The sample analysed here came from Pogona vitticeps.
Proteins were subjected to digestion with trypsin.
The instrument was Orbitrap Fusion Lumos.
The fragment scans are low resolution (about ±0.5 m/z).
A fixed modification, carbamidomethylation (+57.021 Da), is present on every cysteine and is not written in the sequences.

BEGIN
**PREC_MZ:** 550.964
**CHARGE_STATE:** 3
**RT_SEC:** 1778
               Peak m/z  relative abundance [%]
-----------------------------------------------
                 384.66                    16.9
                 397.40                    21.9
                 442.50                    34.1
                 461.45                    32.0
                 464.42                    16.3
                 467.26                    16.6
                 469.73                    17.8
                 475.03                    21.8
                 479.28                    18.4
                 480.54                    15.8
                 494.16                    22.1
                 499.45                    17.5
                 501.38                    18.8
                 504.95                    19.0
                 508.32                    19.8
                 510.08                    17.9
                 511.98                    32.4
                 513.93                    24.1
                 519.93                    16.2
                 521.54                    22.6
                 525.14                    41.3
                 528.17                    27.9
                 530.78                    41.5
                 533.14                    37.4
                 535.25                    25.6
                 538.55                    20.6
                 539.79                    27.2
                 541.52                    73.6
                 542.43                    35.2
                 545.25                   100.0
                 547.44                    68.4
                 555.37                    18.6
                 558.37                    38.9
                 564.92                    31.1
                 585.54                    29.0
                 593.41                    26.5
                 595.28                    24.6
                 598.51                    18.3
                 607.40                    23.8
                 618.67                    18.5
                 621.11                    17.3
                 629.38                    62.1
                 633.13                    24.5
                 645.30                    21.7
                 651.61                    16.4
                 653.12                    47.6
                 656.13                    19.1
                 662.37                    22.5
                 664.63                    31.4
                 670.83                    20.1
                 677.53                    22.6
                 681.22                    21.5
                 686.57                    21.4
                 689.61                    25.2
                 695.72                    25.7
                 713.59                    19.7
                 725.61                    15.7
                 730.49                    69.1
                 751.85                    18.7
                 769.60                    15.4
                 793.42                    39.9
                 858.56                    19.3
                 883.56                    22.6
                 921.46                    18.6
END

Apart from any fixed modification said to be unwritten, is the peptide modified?
No, there is none to report.

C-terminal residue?
Arginine, symbol R.

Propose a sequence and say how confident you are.
NRHAQGEKTAGINVR (confidence 0.99)

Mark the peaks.
precursor-H2O^3+ = 545.25 | y7 = 730.49 | b10^2+ = 547.44 | y6 = 629.38 | b7 = 793.42 | y5 = 558.37 | b9^2+ = 511.98 | b8^2+ = 461.45 | b13^2+ = 689.61 | b5 = 607.40 | b7^2+ = 397.40 | y8 = 858.56 | y4 = 501.38 | b8 = 921.46 | b4 = 479.28

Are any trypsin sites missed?
After R2 and K8; 2 in total.

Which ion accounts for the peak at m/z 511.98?
The signal at m/z 511.98 corresponds to b9^2+, namely the first 9 residues (NRHAQGEKT), charge 2+.

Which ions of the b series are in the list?
b4, b5, b7, b8, b9, b10 and b13.

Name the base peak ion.
The peak at m/z 545.25 is assigned to precursor-H2O^3+, which represents the whole peptide after loss of water.